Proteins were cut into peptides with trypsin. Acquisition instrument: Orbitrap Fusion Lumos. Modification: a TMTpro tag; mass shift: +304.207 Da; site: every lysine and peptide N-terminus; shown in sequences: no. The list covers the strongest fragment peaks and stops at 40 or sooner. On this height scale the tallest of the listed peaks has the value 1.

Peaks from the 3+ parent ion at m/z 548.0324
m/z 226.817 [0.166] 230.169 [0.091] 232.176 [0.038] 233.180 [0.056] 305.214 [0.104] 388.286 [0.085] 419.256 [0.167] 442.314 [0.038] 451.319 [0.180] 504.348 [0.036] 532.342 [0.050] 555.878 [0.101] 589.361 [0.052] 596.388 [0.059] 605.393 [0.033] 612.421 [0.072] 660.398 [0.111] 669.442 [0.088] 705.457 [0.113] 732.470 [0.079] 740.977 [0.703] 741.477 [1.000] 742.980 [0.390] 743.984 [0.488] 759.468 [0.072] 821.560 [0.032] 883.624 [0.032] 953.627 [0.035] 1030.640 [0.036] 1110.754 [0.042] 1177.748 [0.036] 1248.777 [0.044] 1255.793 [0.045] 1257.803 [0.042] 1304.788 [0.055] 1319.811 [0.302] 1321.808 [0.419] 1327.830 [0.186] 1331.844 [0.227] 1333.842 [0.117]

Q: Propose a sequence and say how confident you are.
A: NLGAVKK
How sure: almost certain
Runners-up: n/a

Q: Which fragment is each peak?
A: intact tag (305.214); b1 (419.256); y2(2+) (442.314); y1 (451.319); a2 (504.348); b2 (532.342); y5(2+) (555.878); b3 (589.361); b6(2+) (596.388); y6(2+) (612.421); b4 (660.398); b5 (759.468); y2 (883.624); y5 (1110.754)

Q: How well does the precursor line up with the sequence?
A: The mass error is -0.3 ppm, as the calculated m/z is 548.0326.

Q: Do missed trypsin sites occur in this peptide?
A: The number of missed sites is 1: after K6.